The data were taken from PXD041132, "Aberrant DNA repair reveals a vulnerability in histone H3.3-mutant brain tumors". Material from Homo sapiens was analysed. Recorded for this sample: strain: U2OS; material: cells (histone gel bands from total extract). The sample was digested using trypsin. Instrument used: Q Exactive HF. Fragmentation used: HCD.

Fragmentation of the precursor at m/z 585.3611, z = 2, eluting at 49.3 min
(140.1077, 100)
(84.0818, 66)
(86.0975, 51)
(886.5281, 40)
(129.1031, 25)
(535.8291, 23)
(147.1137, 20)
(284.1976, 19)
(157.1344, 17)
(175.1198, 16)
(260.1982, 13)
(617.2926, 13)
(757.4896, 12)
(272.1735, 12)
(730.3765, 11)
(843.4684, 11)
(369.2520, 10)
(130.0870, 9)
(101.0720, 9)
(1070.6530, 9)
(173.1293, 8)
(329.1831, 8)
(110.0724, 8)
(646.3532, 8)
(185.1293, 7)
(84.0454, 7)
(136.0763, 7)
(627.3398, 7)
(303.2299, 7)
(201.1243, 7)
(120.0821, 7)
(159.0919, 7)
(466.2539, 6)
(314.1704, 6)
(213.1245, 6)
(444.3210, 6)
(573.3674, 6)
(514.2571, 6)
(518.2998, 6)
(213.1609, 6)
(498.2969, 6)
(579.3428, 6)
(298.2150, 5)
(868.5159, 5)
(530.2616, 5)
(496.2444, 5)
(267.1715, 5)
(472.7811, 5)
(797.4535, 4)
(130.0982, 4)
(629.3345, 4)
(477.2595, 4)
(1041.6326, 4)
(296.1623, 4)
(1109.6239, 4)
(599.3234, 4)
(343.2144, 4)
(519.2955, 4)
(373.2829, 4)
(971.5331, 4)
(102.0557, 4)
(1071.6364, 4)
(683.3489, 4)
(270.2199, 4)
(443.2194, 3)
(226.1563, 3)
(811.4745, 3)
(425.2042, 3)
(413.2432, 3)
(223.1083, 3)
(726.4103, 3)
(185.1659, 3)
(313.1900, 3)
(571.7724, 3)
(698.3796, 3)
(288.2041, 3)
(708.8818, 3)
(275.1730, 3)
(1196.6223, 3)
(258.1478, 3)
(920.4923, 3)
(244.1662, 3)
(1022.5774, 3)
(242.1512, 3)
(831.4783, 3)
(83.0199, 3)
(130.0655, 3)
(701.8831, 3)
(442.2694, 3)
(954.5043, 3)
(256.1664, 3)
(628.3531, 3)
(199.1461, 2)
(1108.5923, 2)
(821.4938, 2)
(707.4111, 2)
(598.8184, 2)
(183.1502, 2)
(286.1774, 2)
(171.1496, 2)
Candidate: VK[Propionyl]EK[Propionyl]EAILK 0.90
Mods: propionylation on K2 and propionylation on K4
Elemental formula: C54H96N12O16
Calculated mass: 1168.7067 Da
Precursor error: +0.8 ppm
Matched intensity: 45%
Cleavages seen: 8 of 8
Neutral mass: 1168.708 Da
Ion assignments:
147.1137	y1
260.1982	y2
373.2829	y3
444.3210	y4
573.3674	y5
757.4896	y6
886.5281	y7
1070.6530	y8
535.8291	y8(2+)
284.1976	b2
413.2432	b3
726.4103	b5
797.4535	b6
129.1031	y1-18
130.0870	y1-17
868.5159	y7-18
267.1715	b2-17
296.1623	internal EAI-18
298.2150	internal AIL
314.1704	internal EAI
425.2042	internal EK[Propionyl]E-18
443.2194	internal EK[Propionyl]E
498.2969	internal K[Propionyl]EK[Propionyl]
514.2571	internal EK[Propionyl]EA
627.3398	internal K[Propionyl]EK[Propionyl]E
84.0454	immonium E-18
84.0818	immonium K-17
86.0975	immonium L/I
102.0557	immonium E